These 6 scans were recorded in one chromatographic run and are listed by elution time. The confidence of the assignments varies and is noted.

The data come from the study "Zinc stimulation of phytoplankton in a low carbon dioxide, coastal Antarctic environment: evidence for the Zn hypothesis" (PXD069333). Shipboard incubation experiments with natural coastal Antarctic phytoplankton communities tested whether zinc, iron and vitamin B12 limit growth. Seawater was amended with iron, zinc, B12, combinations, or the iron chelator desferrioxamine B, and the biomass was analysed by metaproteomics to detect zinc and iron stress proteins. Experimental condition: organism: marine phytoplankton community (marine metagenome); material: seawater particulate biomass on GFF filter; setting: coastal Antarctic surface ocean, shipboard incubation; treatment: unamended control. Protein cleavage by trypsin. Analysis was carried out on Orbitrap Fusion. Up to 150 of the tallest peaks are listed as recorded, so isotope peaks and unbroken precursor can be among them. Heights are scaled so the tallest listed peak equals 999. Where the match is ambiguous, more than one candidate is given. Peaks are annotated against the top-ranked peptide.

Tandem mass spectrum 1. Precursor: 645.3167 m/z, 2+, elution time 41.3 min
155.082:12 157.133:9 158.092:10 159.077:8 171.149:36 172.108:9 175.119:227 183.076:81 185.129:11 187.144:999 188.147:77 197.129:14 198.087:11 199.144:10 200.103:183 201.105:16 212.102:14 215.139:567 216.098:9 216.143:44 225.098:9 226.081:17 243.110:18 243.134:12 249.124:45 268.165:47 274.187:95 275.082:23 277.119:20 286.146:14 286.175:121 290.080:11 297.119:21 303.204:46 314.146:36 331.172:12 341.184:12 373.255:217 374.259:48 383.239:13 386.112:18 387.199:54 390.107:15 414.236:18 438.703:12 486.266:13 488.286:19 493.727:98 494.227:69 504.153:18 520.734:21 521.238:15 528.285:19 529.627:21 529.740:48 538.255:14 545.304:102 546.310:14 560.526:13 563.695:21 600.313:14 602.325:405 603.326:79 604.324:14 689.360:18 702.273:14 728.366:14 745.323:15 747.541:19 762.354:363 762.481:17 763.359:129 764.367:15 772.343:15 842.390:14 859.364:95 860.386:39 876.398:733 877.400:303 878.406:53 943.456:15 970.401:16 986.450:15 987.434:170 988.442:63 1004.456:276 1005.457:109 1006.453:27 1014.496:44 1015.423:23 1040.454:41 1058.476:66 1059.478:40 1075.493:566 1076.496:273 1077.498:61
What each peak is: 175.119 = y1+ +R | 274.187 = y2+ +V | 373.255 = y3+ +V | 488.286 = y4+ +D | 545.304 = y5+ +G | 602.325 = y6+ +G | 762.354 = y7+ +C[Carbamidomethyl] | 876.398 = y8+ +N | 438.703 = y8++ | 1004.456 = y9+ +Q | 1075.493 = y10+ +A | 538.255 = y10++ | 215.139 = b2+ +TL | 286.175 = b3+ +A | 414.236 = b4+ +Q | 745.323 = b7+ +NC[Carbamidomethyl]G | 158.092 = y1-NH3+ | 859.364 = y8-NH3+ | 986.450 = y9-H2O+ | 987.434 = y9-NH3+ | 493.727 = y9-H2O++ | 1058.476 = y10-NH3+ | 529.740 = y10-NH3++ | 197.129 = b2-H2O+ | 268.165 = b3-H2O+ | 187.144 = a2+ | 157.133 = internal LA-CO | 171.149 = internal VV-CO | 172.108 = internal AQ-CO | 185.129 = internal LA | 199.144 = internal VV | 200.103 = internal AQ | 243.110 = internal QN | 275.082 = internal NC[Carbamidomethyl] | 314.146 = internal AQN | 390.107 = internal C[Carbamidomethyl]GGD | 188.147 = a2+ 13C | 201.105 = internal AQ 13C | 216.143 = b2+ 13C | 374.259 = y3+ 13C | 494.227 = y9-H2O++ 13C | 546.310 = y5+ 13C | 603.326 = y6+ 13C | 604.324 = y6+ 13C2 | 763.359 = y7+ 13C | 764.367 = y7+ 13C2 | 877.400 = y8+ 13C | 878.406 = y8+ 13C2 | 988.442 = y9-NH3+ 13C | 1005.457 = y9+ 13C | 1006.453 = y9+ 13C2 | 1059.478 = y10-NH3+ 13C | 1076.496 = y10+ 13C | 1077.498 = y10+ 13C2
Rank 1: TLAQNC[Carbamidomethyl]GGDVVR (fair, 75%); or none of these (speculative, 25%)

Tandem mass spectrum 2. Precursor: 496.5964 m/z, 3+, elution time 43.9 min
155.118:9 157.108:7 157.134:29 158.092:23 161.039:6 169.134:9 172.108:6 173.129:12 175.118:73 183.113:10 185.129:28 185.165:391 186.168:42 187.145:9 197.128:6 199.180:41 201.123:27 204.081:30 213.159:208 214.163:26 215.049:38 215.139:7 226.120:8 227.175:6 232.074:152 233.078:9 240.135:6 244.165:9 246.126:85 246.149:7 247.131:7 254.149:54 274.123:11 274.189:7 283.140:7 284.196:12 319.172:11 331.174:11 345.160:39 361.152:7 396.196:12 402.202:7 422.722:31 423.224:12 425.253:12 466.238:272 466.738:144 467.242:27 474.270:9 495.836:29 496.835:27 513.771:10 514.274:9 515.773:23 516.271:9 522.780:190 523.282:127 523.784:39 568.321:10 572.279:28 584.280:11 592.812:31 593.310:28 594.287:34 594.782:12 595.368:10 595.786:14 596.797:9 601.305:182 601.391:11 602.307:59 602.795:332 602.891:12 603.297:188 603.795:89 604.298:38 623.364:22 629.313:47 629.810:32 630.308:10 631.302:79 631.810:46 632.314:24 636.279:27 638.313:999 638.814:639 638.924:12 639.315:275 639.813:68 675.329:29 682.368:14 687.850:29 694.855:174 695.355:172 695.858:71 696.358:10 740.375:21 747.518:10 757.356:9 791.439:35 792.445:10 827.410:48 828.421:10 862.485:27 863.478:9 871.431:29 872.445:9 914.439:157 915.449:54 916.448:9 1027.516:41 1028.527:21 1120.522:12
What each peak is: 175.118 = y1+ +R | 226.120 = y3++ +FE | 631.302 = y9++ | 687.850 = y10++ +L | 227.175 = b2+ +IL | 592.812 = b9++ | 157.108 = y1-H2O+ | 158.092 = y1-NH3+ | 199.180 = a2+ | 593.310 = b9++ 13C
Rank 1: ILEHC[Propionamide]IKEFER (speculative, 30%); or none of these (fair, 70%)

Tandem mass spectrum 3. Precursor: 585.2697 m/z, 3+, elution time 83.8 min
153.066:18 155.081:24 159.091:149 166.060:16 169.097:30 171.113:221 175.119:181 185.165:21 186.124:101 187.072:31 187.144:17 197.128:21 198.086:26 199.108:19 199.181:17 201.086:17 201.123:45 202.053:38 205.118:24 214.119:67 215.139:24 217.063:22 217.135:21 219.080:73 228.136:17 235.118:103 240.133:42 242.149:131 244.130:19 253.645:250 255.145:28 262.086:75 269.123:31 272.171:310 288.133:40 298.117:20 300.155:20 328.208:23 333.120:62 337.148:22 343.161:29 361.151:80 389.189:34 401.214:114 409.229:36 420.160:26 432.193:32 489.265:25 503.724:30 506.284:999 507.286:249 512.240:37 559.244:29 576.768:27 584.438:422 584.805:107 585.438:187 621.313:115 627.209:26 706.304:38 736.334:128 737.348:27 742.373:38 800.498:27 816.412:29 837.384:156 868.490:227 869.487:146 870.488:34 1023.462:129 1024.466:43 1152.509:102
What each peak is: 175.119 = y1+ +R | 272.171 = y2+ +P | 409.229 = y3+ +H | 205.118 = y3++ | 506.284 = y4+ +P | 253.645 = y4++ | 621.313 = y5+ +D | 736.334 = y6+ +D | 837.384 = y7+ +T | 1023.462 = y8+ +W | 512.240 = y8++ | 1152.509 = y9+ +E | 255.145 = y2-NH3+ | 503.724 = y8-NH3++ | 186.124 = internal NV-CO | 214.119 = internal NV | 235.118 = internal PH | 288.133 = internal WT | 343.161 = internal NVE | 159.091 = Imm-W | 507.286 = y4+ 13C | 1024.466 = y8+ 13C
Rank 1: WAMNVEWTDDPHPR (good, 90%)
Mods: none
Monoisotopic mass: 1752.7678 Da
Error: +11.1 ppm
Matched intensity: 54%
Stretches of unproven order: W1-V5

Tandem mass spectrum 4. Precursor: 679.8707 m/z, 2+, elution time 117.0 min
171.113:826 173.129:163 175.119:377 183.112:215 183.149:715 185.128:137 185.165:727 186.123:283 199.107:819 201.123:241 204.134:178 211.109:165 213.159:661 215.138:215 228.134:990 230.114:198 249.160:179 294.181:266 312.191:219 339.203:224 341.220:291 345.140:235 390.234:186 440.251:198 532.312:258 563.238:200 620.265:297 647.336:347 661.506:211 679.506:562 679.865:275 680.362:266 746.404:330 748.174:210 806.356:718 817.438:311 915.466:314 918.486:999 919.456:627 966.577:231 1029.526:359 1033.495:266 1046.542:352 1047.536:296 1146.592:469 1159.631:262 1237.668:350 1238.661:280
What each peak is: 390.234 = y4+ | 532.312 = y6+ +AA | 647.336 = y7+ +D | 746.404 = y8+ +V | 817.438 = y9+ +A | 918.486 = y10+ +T | 1046.542 = y11+ +Q | 1159.631 = y12+ +L | 199.107 = b2+ +TP | 312.191 = b3+ +L | 440.251 = b4+ +Q | 1029.526 = y11-NH3+ | 294.181 = b3-H2O+ | 171.113 = a2+ | 339.203 = internal PLQ
Rank 1: TPLQTAVDAAGSVK picked at isotope +1 (firm, 99%)
Mods: none
Monoisotopic mass: 1356.7249 Da
Matched intensity: 34%
Stretches of unproven order: T1-P2, G11-K14

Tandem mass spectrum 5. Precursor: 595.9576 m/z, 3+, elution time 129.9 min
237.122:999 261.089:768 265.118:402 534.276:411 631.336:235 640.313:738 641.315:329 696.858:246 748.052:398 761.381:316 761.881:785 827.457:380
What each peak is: -
Rank 1: no peptide assigned

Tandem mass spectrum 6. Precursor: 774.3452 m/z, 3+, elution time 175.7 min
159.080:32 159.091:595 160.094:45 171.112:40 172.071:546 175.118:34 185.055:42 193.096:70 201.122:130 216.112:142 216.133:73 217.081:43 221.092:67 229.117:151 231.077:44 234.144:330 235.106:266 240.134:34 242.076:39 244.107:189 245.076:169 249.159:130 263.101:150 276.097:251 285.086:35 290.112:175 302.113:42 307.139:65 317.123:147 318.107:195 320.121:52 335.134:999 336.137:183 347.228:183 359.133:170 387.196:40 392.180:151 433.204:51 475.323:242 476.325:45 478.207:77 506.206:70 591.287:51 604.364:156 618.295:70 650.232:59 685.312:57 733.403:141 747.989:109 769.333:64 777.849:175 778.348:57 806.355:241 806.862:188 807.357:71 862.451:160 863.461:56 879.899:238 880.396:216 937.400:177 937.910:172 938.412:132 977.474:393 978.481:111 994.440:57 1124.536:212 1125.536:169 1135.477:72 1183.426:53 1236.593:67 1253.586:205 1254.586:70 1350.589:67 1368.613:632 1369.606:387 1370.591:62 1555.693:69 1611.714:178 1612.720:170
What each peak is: 1253.586 = y10+ | 1368.613 = y11+ +D | 777.849 = y12++ +W | 1611.714 = y13+ +G | 806.355 = y13++ | 879.899 = y14++ +F | 937.400 = y15++ +D | 172.071 = b2+ +NG | 335.134 = b3+ +Y | 618.295 = y10-H2O++ | 769.333 = y12-NH3++ | 317.123 = b3-H2O+ | 318.107 = b3-NH3+ | 307.139 = a3+ | 193.096 = internal GY-CO | 201.122 = internal ID-CO | 216.112 = internal GW-CO | 217.081 = internal DE-CO | 221.092 = internal GY | 229.117 = internal ID | 235.106 = internal DF-CO | 244.107 = internal GW | 245.076 = internal DE | 263.101 = internal DF | 302.113 = internal WD | 320.121 = internal DFG | 359.133 = internal GWD | 392.180 = internal YID | 433.204 = internal IDFG | 159.091 = Imm-W | 160.094 = Imm-W 13C | 336.137 = b3+ 13C | 778.348 = y12++ 13C | 806.862 = y13++ 13C | 807.357 = y13++ 13C2 | 880.396 = y14++ 13C | 937.910 = y15++ 13C | 938.412 = y15++ 13C2 | 1254.586 = y10+ 13C | 1369.606 = y11+ 13C | 1612.720 = y13+ 13C
Rank 1: NGYIDFGWDDFDEETKLQ[Deamidated]K (fair, 80%); or none of these (speculative, 20%)